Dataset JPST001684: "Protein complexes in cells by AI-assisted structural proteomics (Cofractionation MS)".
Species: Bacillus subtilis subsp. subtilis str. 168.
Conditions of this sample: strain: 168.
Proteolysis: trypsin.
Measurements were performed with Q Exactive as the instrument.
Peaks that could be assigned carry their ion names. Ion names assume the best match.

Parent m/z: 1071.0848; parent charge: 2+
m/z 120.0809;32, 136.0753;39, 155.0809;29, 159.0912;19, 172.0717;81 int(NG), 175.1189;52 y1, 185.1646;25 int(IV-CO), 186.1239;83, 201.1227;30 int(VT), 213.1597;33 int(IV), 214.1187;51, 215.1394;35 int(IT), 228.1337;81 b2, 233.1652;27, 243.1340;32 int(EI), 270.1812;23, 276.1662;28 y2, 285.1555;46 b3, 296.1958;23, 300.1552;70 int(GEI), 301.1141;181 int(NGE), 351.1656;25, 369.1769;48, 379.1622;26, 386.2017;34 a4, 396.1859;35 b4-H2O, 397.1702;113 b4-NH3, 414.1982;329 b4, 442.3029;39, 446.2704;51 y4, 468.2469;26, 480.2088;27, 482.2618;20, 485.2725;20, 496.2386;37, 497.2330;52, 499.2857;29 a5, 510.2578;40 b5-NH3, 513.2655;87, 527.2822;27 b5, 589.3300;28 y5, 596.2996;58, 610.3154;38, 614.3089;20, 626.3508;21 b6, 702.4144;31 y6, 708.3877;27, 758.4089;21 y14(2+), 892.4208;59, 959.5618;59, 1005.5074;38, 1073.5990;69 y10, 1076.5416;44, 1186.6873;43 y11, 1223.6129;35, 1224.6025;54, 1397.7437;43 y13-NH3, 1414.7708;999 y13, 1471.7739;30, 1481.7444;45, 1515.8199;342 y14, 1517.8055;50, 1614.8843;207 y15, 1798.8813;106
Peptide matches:
#1 INGEIVTPMLNGSILE(+14.02)GITR, probability 0.90
Elemental formula: C93H161N25O30S | Calculated monoisotopic mass: 2140.1562 Da | Error: -0.5 ppm | Protein match: Branched-chain-amino-acid aminotransferase 2 (ilvK, P39576) | Location: 243-262 | Protein's organism: Bacillus subtilis | Precursor neutral mass: 2140.155 Da